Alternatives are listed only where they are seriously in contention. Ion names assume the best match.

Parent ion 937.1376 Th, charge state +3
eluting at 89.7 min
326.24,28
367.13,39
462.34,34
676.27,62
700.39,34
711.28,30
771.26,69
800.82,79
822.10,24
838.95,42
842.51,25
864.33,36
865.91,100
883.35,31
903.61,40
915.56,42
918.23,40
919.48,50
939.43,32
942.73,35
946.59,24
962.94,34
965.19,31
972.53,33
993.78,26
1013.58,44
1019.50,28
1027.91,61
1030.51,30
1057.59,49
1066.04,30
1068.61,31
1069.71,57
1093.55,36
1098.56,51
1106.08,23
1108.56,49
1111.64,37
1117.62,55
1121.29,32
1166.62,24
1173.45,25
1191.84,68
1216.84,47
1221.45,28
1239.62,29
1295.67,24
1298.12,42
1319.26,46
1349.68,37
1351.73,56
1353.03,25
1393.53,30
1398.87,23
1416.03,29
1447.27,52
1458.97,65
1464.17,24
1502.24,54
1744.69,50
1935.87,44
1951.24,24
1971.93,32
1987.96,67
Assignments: y5 (700.39); y6 (771.26); y7 (842.51); y12 (1351.73); y12++ (676.27); y16++ (883.35); y19++ (1069.71); b8 (915.56); b10 (1191.84); b13 (1458.97); b15++ (822.10); b17-H2O++ or y24+++ (918.23)
Peptide matches:
1) GYPKLLQDEFPGIPSPLDAAVEC[+57.0215]HR - 0.90
Mods: carbamidomethylation on C23 | Chemical formula: C126H193N33O38S | Calculated mass: 2808.3905 Da | From protein: Hemopexin (HPX, P02790) | Residues: 127-151 | Protein's organism: Homo sapiens | Precursor neutral mass: 2808.391 Da | Residues whose order the peaks leave open: G1-L6, Q7-D8, P11-I13, P14-S15, P16-D18, V21-R25

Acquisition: The biological source of the sample is Homo sapiens. Plasma proteomics of human participants challenged with wild-type toxigenic or toxin-negative Salmonella Typhi, compared with uninfected baseline samples. The study asks which host proteins are released in response to typhoid toxin during bacteraemia. Recorded for this sample: material: blood plasma, immunodepleted of 14 abundant proteins. Digestion protease: trypsin. Acquired on LTQ Orbitrap Elite with CID. The fragment scans are low resolution (about ±0.5 m/z).